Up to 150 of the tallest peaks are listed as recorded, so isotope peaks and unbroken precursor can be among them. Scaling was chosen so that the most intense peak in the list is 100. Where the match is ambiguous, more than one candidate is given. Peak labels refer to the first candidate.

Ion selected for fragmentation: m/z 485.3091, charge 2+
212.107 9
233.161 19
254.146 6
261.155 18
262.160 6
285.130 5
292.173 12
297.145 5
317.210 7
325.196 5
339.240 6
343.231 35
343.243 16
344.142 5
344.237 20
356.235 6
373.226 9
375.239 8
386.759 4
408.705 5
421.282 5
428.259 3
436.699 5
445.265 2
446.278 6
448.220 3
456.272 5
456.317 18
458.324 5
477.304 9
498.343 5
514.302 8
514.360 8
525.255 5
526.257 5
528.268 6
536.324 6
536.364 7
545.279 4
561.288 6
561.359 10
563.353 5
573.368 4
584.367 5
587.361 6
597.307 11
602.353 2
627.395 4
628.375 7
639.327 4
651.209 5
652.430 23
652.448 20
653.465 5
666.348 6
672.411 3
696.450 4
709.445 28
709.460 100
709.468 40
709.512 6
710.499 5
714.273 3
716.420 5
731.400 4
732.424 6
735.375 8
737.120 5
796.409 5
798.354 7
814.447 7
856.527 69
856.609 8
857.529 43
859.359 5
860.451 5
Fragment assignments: 709.460: y7+, 856.527: y8+, 857.529: y8+ 13C, 343.231: y3+, 652.448: y6+, 233.161: a2+, 261.155: b2+, 456.317: y4+, 514.302: b5+, 262.160: b2+ 13C, 627.395: b6+
Best candidate: IFGPVLPVK, near certain
Theoretical neutral mass: 968.6059 Da
Matched intensity: 42%
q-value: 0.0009
Order taken from the database: P4-V5, P7-K9

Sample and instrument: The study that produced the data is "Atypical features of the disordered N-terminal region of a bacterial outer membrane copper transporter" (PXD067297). Sampled organism(s): Caulobacter vibrioides NA1000. The sample: strain: NA1000; medium: PYE. The enzyme used for digestion was trypsin. What were the spectra measured on? timsTOF Pro.